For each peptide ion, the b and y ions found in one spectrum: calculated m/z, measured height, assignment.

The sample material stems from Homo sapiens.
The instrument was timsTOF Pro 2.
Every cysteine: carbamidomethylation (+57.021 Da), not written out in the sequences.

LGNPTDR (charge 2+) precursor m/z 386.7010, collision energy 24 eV
285.156 [8] = b3
290.146 [19] = y2
391.194 [7] = y3
488.246 [100] = y4
602.289 [27] = y5
659.311 [95] = y6

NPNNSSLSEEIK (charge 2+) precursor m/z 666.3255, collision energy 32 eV
212.103 [54] = b2
326.146 [80] = b3
389.239 [100] = y3
440.189 [37] = b4
518.282 [21] = y4
527.221 [77] = b5
605.314 [58] = y5
718.398 [47] = y6
805.430 [47] = y7
814.369 [41] = b8
892.462 [21] = y8
1006.505 [41] = y9
1120.548 [42] = y10
1185.538 [53] = b11

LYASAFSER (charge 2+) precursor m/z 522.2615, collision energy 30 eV
277.155 [5] = b2
304.162 [4] = y2
348.192 [8] = b3
391.194 [4] = y3
435.224 [5] = b4
506.261 [3] = b5
538.262 [6] = y4
609.299 [8] = y5
696.331 [50] = y6
767.368 [100] = y7
930.432 [27] = y8

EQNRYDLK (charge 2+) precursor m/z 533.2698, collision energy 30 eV
260.197 [39] = y2
375.224 [7] = y3
528.253 [7] = b4
538.287 [19] = y4
691.316 [25] = b5
806.343 [100] = b6
808.431 [12] = y6
919.427 [15] = b7
936.490 [7] = y7

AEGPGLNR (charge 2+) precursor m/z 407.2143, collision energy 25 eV
258.108 [25] = b3
289.162 [20] = y2
402.246 [19] = y3
459.267 [39] = y4
556.320 [15] = y5
613.342 [100] = y6
742.384 [25] = y7

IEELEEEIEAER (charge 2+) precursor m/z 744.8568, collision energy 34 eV
243.134 [26] = b2
304.162 [24] = y2
372.177 [100] = b3
375.199 [30] = y3
485.261 [53] = b4
504.241 [43] = y4
614.303 [45] = b5
617.325 [79] = y5
743.346 [35] = b6
746.368 [57] = y6
872.388 [29] = b7
875.411 [91] = y7
985.472 [17] = b8
1004.453 [57] = y8
1114.515 [9] = b9
1117.537 [54] = y9
1185.552 [21] = b10
1246.580 [22] = y10
1314.595 [3] = b11
1375.622 [3] = y11

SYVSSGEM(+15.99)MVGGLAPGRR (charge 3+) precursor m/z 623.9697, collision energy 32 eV
243.151 [2] = y4^2+
251.103 [13] = b2
331.220 [3] = y2
350.171 [10] = b3
363.722 [4] = y7^2+
388.242 [1] = y3
392.233 [5] = y8^2+
437.203 [6] = b4
441.767 [3] = y9^2+
485.294 [4] = y4
507.287 [6] = y10^2+
556.331 [2] = y5
580.805 [2] = y11^2+
645.326 [2] = y12^2+
669.415 [3] = y6
673.837 [11] = y13^2+
710.299 [3] = b7
717.353 [15] = y14^2+
726.437 [3] = y7
760.869 [100] = y15^2+
783.458 [4] = y8
810.403 [71] = y16^2+
882.527 [2] = y9
891.935 [1] = y17^2+
1013.567 [2] = y10